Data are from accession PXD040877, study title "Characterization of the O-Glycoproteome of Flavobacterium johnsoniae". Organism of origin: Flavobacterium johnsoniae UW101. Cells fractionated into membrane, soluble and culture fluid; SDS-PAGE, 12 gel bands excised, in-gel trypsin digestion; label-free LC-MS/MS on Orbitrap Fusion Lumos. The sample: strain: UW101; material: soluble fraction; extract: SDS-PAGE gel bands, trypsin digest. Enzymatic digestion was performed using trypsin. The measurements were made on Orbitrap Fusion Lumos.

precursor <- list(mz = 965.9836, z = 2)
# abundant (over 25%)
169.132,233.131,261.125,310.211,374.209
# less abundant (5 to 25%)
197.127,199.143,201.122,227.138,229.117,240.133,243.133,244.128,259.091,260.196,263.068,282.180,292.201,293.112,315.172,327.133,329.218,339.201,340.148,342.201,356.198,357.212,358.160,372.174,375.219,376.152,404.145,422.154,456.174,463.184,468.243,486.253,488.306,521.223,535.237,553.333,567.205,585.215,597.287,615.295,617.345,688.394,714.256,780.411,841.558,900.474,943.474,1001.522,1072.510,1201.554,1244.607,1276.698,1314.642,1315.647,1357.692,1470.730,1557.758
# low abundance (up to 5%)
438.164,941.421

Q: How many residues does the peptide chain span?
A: Its length is 16 residues.

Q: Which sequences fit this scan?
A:
- M[Oxidation]LLSGVLEEYYEIDLK, 0.99

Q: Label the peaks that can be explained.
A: y2 (260.196), y3 (375.219), y4 (488.306), y5 (617.345), y6 (780.411), y7 (943.474), y8 (1072.510), y9 (1201.554), y12 (1470.730), y13 (1557.758), b2 (261.125), b3 (374.209), y3-18 (357.212), b2-64 (197.127), b3-64 (310.211), b3-18 (356.198), b6-64 (553.333), a2 (233.131), int(ID) (229.117), int(LE) (243.133), int(SGV) (244.128), int(EE) (259.091), int(EY) (293.112), int(YY) (327.133), int(EID-18) (340.148), int(VLE) (342.201), int(EID) (358.160), int(LEE) (372.174), int(EEY-18) (404.145), int(EEY) (422.154), int(EYY-18) (438.164), int(EYY) (456.174), int(YEID) (521.223), int(LEEY) (535.237), int(EEYY) (585.215)
Probable second peptide in the scan: SLM[Oxidation]DLINETPDEILGTR, charge 2, m/z 966.98; its peaks: b2 (201.122), b4 (463.184), y6 (688.394), y8 (900.474), y9 (1001.522), y11 (1244.607), y12 (1357.692)